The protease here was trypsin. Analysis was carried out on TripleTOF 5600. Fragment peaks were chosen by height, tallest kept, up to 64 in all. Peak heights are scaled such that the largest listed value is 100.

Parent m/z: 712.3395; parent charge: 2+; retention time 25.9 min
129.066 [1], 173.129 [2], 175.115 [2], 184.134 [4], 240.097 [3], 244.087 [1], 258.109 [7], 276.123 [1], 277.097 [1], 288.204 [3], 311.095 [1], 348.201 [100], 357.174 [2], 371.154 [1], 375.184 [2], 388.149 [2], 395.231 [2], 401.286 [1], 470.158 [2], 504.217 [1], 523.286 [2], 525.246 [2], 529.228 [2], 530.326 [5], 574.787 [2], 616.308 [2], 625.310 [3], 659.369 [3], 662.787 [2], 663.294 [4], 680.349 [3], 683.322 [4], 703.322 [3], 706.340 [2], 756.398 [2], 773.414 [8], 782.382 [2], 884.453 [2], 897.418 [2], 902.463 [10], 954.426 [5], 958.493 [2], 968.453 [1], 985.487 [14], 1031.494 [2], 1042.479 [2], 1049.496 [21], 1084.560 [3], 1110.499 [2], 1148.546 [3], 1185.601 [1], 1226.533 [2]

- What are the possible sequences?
  SSTVM(+15.99)ENEEILR
Reliability: high

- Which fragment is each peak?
  258.109,b3-H2O
276.123,b3
288.204,y2
357.174,b4-H2O
375.184,b4
401.286,y3
504.217,b5-H2O
525.246,y8²⁺
530.326,y4
574.787,y9²⁺
616.308,y10-H2O²⁺
625.310,y10²⁺
659.369,y5
703.322,prec-H2O²⁺
756.398,y6-NH3
773.414,y6
884.453,y7-H2O
902.463,y7
1031.494,y8-H2O
1049.496,y8
1084.560,y9-CH4SO
1148.546,y9